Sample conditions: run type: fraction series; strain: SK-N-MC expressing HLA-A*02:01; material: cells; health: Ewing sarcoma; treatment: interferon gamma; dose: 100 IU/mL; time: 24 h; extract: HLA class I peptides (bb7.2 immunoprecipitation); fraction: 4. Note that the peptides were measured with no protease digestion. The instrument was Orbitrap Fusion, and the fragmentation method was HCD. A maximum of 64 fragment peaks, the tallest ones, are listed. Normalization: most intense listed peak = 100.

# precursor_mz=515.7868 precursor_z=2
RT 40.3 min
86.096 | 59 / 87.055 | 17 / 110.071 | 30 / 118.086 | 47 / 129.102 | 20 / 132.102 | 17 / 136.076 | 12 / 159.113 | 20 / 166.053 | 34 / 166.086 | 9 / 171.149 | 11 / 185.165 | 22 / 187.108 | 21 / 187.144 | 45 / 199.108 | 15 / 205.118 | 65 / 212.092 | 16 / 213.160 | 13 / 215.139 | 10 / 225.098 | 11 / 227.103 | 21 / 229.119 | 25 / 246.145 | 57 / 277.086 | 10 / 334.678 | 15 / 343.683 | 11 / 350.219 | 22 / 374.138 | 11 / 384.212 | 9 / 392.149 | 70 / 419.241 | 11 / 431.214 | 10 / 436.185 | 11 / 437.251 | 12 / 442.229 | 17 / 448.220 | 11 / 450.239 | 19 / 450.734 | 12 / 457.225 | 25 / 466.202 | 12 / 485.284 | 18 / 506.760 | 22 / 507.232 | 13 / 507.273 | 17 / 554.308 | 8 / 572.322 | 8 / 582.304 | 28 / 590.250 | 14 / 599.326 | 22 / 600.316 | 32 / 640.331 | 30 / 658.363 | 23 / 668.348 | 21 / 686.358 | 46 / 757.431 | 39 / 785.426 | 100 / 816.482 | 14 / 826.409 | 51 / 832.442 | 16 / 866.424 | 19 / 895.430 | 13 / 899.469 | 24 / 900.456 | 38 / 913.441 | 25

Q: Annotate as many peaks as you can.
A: 785.426: b7+, 86.096: imm(L/I), 246.145: y2+, 686.358: b6+, 757.431: a7+, 582.304: b5-NH3+, 229.119: y2-NH3+, 899.469: b8+, 658.363: a6+, 599.326: b5+, 668.348: b6-H2O+, 450.239: b8++, 485.284: b4+, 87.055: imm(N), 507.273: p-NH3++, 132.102: y1+, 334.678: b6-H2O++, 343.683: b6++, 384.212: b7-H2O++

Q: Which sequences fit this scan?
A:
  RLSQNSVNL 0.99
Apparently also in the isolation window: VLDNPTPEM[+15.9949] (2+), giving 166.053: y1+, 213.160: b2+, 392.149: y3+, 442.229: b4+, 590.250: y5+, 640.331: b6+, 866.424: b8+